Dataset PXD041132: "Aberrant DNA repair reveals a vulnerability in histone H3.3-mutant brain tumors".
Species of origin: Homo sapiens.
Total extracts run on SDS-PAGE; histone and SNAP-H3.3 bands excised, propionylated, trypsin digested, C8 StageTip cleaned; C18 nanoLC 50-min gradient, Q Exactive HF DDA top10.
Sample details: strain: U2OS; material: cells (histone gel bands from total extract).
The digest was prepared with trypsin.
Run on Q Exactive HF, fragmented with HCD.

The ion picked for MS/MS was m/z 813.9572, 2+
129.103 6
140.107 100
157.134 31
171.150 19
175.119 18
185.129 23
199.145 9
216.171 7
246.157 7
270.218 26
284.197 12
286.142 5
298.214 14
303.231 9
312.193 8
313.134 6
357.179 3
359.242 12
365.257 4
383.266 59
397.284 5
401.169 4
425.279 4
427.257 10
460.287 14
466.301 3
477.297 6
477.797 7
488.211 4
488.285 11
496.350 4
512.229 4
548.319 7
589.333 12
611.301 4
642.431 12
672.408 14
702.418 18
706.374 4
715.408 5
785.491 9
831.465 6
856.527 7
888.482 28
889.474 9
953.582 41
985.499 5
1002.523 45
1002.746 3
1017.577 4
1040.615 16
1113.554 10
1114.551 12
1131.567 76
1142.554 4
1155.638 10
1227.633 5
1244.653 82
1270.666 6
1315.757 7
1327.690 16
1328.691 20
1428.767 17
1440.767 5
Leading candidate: VVK[Propionyl]LENGEIETIAR, fairly confident
Modifications: propionylation on K3
Molecular formula: C71H123N19O24
Precursor error: +0.6 ppm
Cleavages seen: 12 of 13
Protein match: Adipocyte plasma membrane-associated protein (APMAP, Q9HDC9)
Residues: 121-134
Fragment ions: {"157.13": "internal IA-CO", "171.15": "a2", "175.12": "y1", "185.13": "internal IA", "199.15": "b2", "246.16": "y2", "270.22": "internal K[Propionyl]L-CO", "284.20": "internal VK[Propionyl]", "298.21": "internal K[Propionyl]L", "357.18": "internal LEN", "359.24": "y3", "365.26": "b3-H2O", "383.27": "b3", "397.28": "internal VK[Propionyl]L", "427.26": "internal K[Propionyl]LE", "460.29": "y4", "496.35": "b4", "589.33": "y5", "702.42": "y6", "706.37": "y12-NH3++", "831.47": "y7", "888.48": "y8", "985.50": "y9-NH3", "1002.52": "y9", "1113.55": "y10-H2O", "1114.55": "y10-NH3", "1131.57": "y10", "1227.63": "y11-NH3", "1244.65": "y11", "1428.77": "y12"}